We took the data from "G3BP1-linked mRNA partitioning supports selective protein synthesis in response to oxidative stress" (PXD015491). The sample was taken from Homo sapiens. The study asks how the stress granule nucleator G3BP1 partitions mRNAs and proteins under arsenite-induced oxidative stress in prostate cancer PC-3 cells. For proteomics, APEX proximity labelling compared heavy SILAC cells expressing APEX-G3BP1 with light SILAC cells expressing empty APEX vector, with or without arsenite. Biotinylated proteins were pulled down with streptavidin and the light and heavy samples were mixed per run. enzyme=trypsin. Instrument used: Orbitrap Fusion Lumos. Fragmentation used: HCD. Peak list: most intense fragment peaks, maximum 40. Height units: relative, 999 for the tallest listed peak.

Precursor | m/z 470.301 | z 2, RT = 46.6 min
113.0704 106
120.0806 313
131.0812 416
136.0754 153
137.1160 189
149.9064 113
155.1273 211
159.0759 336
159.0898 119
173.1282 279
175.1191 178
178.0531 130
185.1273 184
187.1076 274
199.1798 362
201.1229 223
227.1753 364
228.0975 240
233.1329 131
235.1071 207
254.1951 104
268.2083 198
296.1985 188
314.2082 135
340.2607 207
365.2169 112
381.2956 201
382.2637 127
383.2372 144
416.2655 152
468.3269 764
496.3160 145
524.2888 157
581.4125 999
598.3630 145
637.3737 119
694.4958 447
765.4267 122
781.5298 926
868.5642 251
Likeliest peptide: ASSLISLLK[Label:13C(6)15N(2)]
How sure: very high, 99%
Runners-up: none
Elemental formula: C36[13C]6H78N8[15N]2O13; Monoisotopic mass: 938.5892 Da; Intensity explained: 67%; Organism: Homo sapiens; Observed mass: 938.587 Da; Order not shown by the fragments: none
Marked peaks: 581.41 -> y5, 781.53 -> y7, 468.33 -> y4, 694.50 -> y6, 131.08 -> a2, 227.18 -> int LI, 199.18 -> int LI-CO, 159.08 -> b2, 173.13 -> int SL-CO, 868.56 -> y8, 228.10 -> b3-H2O, 201.12 -> int SL, 155.13 -> y1, 381.30 -> y3, 268.21 -> y2, 137.12 -> y1-H2O, 296.20 -> int SLI-H2O, 314.21 -> int SLI, 382.26 -> y7-H2O++